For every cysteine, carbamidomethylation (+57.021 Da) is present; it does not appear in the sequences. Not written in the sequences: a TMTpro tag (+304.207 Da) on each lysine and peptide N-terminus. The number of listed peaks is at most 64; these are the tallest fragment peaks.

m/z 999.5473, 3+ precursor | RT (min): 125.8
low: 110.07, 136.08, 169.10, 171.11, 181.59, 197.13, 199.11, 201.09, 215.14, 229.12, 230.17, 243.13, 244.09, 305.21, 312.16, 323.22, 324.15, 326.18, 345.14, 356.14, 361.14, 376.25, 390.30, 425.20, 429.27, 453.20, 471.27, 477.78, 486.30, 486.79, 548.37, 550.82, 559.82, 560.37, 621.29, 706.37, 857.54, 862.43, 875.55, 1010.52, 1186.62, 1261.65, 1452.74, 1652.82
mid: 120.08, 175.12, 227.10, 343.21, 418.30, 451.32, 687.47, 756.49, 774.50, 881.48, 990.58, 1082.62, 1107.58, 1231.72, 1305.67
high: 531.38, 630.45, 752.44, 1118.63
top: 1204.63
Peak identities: 120.08 = Imm-F, 169.10 = int. PA, 171.11 = int. TP-CO, 175.12 = y1, 199.11 = int. TP, 201.09 = int. EA, 215.14 = int. LE-CO, 227.10 = int. PE, 243.13 = int. LE, 244.09 = int. DQ, 305.21 = cleaved tag, 324.15 = int. PPE, 326.18 = y3-NH3, 343.21 = y3, 345.14 = int. TDQ, 356.14 = int. PEE, 361.14 = int. GSTD, 390.30 = a1, 418.30 = b1, 425.20 = int. TPPE, 453.20 = int. PPEE, 471.27 = y4, 531.38 = b2, 621.29 = int. PPEEPA, 630.45 = b3, 687.47 = b4, 752.44 = y7, 756.49 = b5-H2O, 774.50 = b5, 857.54 = b6-H2O, 875.55 = b6, 881.48 = y8, 990.58 = b7, 1010.52 = y9, 1107.58 = y10, 1118.63 = b8, 1186.62 = y11-H2O, 1204.63 = y11, 1231.72 = b9, 1305.67 = y12, 1452.74 = y13, 1652.82 = y15
Candidate peptides:
  LLVGSTDQLLEAFTPPEEPALQPAR | very high
Formula: C129[13C]7H219N31[15N]2O42
Share of listed intensity explained: 83%
Bond coverage: 20 of 24
Species: Mus musculus
Residues whose order the peaks leave open: E11-A12, P19-L21, P23-A24

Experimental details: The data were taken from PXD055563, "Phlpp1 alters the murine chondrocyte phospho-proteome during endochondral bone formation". The sample was sourced from Mus musculus. Recorded for this sample: material: chondrocytes; extract: total protein (unenriched); fraction: 09. The proteins had been digested by trypsin. Instrument of acquisition: Orbitrap Fusion Lumos.